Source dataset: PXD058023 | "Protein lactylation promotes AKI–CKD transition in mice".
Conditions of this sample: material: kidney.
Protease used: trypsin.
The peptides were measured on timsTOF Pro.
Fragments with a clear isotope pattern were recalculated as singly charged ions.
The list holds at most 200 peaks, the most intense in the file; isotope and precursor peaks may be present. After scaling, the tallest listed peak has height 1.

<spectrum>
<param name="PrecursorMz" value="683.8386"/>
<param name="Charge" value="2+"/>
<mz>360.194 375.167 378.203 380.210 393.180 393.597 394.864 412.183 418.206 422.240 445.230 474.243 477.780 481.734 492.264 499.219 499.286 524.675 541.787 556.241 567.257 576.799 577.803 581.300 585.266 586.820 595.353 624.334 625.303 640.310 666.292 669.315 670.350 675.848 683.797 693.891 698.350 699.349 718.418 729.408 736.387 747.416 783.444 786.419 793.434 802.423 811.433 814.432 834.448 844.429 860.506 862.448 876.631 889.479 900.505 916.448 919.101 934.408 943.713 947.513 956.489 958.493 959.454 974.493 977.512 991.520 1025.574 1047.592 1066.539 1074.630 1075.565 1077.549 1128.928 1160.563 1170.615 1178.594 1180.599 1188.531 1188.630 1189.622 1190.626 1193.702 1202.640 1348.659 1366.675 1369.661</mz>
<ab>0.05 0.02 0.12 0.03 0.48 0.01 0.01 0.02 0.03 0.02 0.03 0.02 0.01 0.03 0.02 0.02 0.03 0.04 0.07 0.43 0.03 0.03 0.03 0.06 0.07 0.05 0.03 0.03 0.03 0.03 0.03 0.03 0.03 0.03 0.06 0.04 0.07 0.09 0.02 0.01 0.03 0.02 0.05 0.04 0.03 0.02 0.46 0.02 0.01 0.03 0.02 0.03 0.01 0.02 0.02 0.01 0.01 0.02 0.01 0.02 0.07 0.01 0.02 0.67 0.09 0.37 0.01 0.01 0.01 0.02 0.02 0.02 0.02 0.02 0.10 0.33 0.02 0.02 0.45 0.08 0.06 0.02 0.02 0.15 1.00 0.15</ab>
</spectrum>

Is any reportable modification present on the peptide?
Yes, the peptide is modified: hydroxyisobutyrylation on K10 and carbamidomethylation on C11.

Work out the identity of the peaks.
ion	m/z
y(2) +K[+86.0368]C[+57.0215]	393.180
y(3) +Y	556.241
y(4) +I	669.315
y(8)	1077.549
y(9) +T	1178.594
y(10)++ +T	640.310
b(6)	585.266
b(7) +L	698.350
b(8) +I	811.433
b(9) +Y	974.493
b(10) +K[+86.0368]	1188.630
y(2)-H2O	375.167
y(7)-NH3	959.454
y(9)-H2O	1160.563
b(6)-H2O	567.257
b(8)-H2O	793.434
b(9)-H2O	956.489
b(10)-H2O	1170.615
a(7)	670.350
precursor	1366.675
int YK[+86.0368]	378.203

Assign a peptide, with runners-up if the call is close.
STTTGHLIYK[+86.0368]C[+57.0215]
Posterior probability: 0.90
Next best: none in contention

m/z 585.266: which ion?
m/z 585.266: b(6), the first 6 residues (STTTGH), charge 1+.

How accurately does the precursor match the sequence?
The expected m/z is 683.8372, making the error +2.0 ppm.